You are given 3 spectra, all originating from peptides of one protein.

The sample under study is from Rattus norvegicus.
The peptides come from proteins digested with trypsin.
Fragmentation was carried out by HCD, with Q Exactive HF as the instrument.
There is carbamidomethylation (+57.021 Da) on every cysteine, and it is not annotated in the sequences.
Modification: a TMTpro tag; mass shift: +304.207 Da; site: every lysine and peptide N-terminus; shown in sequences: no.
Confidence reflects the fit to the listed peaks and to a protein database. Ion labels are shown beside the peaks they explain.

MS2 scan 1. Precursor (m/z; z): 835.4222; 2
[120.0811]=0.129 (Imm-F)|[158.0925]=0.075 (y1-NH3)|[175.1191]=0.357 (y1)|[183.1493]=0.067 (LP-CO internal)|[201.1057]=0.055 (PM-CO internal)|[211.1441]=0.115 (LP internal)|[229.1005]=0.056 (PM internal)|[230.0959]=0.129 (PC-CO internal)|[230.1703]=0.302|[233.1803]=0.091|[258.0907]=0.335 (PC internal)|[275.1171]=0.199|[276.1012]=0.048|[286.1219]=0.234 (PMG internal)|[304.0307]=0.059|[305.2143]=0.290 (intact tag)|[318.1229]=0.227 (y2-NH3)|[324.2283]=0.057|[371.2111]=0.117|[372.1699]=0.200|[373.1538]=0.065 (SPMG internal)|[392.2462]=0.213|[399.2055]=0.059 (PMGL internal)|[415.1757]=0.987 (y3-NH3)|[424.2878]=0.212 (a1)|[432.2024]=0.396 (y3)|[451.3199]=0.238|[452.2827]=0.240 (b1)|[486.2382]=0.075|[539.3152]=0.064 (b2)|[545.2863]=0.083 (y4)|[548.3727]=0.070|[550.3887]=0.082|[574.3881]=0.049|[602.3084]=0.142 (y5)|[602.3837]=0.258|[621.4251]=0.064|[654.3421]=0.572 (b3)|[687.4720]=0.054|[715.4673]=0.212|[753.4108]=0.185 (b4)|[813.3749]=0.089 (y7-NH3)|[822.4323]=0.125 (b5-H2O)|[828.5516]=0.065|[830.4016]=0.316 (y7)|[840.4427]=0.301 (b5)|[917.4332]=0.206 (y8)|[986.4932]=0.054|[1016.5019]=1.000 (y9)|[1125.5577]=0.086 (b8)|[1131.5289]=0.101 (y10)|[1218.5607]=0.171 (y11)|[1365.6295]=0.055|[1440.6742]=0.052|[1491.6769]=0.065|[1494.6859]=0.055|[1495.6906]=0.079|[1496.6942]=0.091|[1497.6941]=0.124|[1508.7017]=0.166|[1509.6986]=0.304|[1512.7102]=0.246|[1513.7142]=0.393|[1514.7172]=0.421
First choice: FSDVSPMGLPCR (firm, 99%)

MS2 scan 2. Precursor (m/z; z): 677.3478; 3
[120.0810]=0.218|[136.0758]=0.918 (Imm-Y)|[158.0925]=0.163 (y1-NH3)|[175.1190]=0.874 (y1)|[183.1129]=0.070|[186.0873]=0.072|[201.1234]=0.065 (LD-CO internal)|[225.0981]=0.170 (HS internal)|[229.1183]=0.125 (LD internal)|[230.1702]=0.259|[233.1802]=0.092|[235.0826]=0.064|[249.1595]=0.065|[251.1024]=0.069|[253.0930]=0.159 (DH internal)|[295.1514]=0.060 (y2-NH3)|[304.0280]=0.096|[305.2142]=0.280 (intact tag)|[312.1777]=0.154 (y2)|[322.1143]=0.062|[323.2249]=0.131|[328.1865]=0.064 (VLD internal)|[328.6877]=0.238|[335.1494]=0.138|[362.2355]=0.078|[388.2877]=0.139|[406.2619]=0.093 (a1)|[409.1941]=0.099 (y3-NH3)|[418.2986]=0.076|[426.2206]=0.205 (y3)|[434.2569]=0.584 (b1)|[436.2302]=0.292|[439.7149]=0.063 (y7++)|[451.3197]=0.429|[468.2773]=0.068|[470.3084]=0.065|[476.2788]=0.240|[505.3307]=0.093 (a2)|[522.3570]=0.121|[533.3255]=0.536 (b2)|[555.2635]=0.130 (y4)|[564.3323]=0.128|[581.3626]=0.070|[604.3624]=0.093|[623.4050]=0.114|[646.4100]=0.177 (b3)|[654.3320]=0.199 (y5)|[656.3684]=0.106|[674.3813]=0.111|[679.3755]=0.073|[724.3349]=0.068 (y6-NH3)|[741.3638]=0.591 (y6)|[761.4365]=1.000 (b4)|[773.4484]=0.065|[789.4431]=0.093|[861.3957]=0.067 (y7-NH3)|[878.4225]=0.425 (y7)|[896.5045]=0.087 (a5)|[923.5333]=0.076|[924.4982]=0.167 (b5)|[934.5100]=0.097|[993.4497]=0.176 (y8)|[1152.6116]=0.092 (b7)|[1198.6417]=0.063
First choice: EVLDYIDHSVENHR (firm, 99%)

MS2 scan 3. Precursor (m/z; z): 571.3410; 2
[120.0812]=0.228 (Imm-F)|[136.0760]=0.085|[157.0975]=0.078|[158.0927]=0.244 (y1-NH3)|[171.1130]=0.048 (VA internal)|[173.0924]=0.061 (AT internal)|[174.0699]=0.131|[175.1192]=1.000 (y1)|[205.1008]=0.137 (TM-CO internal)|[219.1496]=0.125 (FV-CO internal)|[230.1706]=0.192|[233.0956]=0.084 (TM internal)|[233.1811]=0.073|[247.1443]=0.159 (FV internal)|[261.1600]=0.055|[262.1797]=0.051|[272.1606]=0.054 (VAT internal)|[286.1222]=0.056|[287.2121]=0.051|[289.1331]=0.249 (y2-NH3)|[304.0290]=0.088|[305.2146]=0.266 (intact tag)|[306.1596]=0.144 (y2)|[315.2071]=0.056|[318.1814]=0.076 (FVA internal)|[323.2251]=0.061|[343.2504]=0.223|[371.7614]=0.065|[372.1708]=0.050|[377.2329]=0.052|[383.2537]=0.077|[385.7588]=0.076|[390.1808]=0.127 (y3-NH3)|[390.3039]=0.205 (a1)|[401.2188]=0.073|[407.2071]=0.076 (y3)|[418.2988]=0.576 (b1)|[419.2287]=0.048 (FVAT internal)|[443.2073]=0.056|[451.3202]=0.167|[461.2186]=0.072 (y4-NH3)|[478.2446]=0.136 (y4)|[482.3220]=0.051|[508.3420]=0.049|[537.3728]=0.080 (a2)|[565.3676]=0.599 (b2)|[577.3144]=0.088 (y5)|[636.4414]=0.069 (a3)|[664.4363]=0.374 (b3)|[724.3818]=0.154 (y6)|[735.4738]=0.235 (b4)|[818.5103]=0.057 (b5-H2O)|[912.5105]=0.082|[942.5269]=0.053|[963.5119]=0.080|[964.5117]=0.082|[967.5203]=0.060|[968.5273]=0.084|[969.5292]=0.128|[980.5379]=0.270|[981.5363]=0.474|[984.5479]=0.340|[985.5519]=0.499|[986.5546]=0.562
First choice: LFVATMR (firm, 99%)

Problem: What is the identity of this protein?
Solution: Cytochrome P450 2B3 (Cyp2b3, P13107).

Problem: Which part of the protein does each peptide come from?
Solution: LFVATMR (127-133), EVLDYIDHSVENHR (240-253), FSDVSPMGLPCR (359-370).

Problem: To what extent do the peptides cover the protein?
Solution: Coverage by residue: 33 of 491 (7%).